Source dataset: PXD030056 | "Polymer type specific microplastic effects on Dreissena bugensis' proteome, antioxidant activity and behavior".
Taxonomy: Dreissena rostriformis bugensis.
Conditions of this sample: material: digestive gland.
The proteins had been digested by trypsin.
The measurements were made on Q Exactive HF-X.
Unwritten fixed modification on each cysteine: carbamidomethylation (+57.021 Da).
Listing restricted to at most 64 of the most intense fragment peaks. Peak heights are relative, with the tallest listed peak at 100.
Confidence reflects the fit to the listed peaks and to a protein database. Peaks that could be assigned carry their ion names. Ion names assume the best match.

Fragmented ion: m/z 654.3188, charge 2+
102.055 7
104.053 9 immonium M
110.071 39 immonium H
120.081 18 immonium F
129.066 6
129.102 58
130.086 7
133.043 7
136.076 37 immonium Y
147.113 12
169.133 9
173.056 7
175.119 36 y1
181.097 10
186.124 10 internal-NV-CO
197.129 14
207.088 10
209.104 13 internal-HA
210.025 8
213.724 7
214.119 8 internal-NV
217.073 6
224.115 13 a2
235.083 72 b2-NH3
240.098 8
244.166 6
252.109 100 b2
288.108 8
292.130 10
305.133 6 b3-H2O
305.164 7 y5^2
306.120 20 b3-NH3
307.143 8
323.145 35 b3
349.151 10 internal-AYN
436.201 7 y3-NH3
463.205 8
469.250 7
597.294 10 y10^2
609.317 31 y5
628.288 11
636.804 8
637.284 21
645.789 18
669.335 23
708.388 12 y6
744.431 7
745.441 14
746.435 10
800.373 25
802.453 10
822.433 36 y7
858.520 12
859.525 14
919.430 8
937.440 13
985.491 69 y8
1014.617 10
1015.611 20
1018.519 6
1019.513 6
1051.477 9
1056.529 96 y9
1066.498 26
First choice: NHAYNVGVMFR
ID confidence: 0.99
Mods: none
Calculated mass: 1306.6241 Da
Further peaks fit a co-eluting peptide: EQNHMAEFFR [z=2] - 669.335 y5, 800.373 y6, 937.440 y7, 1051.477 y8